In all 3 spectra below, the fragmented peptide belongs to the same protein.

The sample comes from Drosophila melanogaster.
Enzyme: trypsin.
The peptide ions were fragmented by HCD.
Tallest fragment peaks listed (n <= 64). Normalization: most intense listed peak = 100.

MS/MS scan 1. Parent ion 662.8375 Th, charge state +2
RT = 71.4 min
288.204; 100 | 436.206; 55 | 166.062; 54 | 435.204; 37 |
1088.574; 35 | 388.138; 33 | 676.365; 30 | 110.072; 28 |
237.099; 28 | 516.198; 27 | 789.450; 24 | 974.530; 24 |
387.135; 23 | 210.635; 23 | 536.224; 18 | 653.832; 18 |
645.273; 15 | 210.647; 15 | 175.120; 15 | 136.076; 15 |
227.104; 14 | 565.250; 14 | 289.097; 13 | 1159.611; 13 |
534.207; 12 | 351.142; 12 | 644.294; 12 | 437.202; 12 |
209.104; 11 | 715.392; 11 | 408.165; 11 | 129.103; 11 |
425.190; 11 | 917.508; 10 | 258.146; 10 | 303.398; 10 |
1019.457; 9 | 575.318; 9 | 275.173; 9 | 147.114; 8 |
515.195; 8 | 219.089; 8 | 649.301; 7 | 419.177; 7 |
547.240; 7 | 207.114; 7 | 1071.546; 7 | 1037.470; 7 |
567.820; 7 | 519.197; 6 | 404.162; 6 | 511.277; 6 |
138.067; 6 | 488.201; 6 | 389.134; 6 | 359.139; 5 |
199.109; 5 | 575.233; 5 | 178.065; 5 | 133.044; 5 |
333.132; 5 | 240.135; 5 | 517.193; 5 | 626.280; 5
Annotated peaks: 175.120 = y1+ +R, 288.204 = y2+ +L, 575.318 = y5+ +TAD, 676.365 = y6+ +T, 789.450 = y7+ +I, 917.508 = y8+ +Q, 974.530 = y9+ +G, 1088.574 = y10+ +N, 1159.611 = y11+ +A, 166.062 = b1+ +(+27.99)-H, 237.099 = b2+ +A, 351.142 = b3+ +N, 408.165 = b4+ +G, 536.224 = b5+ +Q, 1037.470 = b10+, 1071.546 = y10-NH3+, 219.089 = b2-H2O+, 333.132 = b3-H2O+, 519.197 = b5-NH3+, 1019.457 = b10-H2O+, 138.067 = a1+, 209.104 = a2+, 653.832 = p-H2O++, 110.072 = Imm-H
ID: (+27.99)-HANGQITTADLR (prob. 0.90)

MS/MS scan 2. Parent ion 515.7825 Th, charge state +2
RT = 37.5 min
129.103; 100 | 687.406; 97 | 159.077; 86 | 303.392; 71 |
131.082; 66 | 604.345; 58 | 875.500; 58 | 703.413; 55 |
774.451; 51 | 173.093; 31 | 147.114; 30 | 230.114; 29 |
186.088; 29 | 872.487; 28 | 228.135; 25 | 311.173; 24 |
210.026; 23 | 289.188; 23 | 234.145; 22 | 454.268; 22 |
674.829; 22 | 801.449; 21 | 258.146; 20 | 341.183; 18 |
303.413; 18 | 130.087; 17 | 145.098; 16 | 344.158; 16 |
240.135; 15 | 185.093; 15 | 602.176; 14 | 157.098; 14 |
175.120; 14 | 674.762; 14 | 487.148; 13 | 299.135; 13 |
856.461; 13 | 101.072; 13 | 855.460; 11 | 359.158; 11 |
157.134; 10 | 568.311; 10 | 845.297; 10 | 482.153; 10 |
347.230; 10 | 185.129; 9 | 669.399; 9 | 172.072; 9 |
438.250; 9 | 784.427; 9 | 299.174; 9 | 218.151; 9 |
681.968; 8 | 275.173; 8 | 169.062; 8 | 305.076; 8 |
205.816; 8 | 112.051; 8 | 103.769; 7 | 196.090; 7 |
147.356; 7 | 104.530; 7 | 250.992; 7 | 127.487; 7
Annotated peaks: 147.114 = y1+ +K, 234.145 = y2+ +S, 347.230 = y3+ +I, 687.406 = y6+ +PDK, 801.449 = y7+ +N, 872.487 = y8+ +A, 159.077 = b2+ +SA, 230.114 = b3+ +A, 344.158 = b4+ +N, 129.103 = y1-H2O+, 130.087 = y1-NH3+, 669.399 = y6-H2O+, 784.427 = y7-NH3+, 855.460 = y8-NH3+, 131.082 = a2+, 341.183 = internal PDK, 454.268 = internal PDKI
ID: SAANPDKISK (prob. 0.99)

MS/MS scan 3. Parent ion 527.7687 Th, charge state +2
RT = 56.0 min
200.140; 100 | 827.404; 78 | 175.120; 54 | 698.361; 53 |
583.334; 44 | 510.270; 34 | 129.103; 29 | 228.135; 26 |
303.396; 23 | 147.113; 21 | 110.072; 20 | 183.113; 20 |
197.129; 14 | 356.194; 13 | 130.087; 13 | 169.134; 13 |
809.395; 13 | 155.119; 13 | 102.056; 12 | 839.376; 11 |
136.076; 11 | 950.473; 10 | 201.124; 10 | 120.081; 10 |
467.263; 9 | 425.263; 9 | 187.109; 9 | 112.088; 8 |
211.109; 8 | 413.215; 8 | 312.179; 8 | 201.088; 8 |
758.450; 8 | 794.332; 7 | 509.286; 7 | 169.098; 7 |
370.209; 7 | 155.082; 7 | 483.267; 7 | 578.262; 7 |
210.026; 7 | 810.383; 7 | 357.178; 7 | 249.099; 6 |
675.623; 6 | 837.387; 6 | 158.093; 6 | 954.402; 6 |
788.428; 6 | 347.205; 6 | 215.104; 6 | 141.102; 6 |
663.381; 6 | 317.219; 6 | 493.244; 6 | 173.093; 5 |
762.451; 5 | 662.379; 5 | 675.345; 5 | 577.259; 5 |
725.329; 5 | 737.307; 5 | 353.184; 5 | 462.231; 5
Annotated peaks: 175.120 = y1+ +R, 312.179 = y2+ +H, 425.263 = y3+ +L, 583.334 = y5+ +GT, 698.361 = y6+ +D, 827.404 = y7+ +E, 228.135 = b2+ +NL, 357.178 = b3+ +E, 158.093 = y1-NH3+, 509.286 = y4-NH3+, 809.395 = y7-H2O+, 810.383 = y7-NH3+, 462.231 = y8-NH3++, 211.109 = b2-NH3+, 200.140 = a2+, 102.056 = Imm-E, 110.072 = Imm-H, 112.088 = Imm-R-NH3
ID: NLEDGTLHR (prob. 0.99)

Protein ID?
Succinate dehydrogenase [ubiquinone] flavoprotein subunit, mitochondrial (SdhA, Q94523).

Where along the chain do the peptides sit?
SAANPDKISK (41-50), NLEDGTLHR (235-243), HANGQITTADLR (499-510).

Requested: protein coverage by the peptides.
31 of 661 residues (5%).